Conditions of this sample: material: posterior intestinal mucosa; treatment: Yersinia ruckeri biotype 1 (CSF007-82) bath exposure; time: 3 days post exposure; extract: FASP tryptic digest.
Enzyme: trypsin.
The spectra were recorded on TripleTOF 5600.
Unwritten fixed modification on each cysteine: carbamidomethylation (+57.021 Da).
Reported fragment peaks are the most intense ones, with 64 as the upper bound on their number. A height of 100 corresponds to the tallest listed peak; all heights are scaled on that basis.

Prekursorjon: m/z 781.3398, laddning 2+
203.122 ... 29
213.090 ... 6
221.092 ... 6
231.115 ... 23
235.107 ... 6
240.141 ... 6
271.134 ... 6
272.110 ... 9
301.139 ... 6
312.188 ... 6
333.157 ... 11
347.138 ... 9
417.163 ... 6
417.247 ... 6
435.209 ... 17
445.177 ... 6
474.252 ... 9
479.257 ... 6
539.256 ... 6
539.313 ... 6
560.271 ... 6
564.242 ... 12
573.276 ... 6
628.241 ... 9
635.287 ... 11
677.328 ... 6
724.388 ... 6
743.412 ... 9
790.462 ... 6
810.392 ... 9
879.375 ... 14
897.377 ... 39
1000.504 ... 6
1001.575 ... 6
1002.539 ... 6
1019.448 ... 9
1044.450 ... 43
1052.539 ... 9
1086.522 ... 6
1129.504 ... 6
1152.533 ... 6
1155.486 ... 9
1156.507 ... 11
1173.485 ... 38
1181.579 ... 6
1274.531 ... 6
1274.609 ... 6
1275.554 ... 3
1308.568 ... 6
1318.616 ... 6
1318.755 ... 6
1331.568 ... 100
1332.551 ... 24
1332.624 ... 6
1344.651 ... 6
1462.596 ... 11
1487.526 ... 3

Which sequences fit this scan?
VMGTEFDFAEMER (prob. 99%)

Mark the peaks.
203.12 a(2); 231.12 b(2); 435.21 y(3); 564.24 y(4); 635.29 y(5); 879.38 y(7)-H2O; 897.38 y(7); 1044.45 y(8); 1155.49 y(9)-H2O; 1173.49 y(9); 1274.53 y(10); 1331.57 y(11); 1462.60 y(12)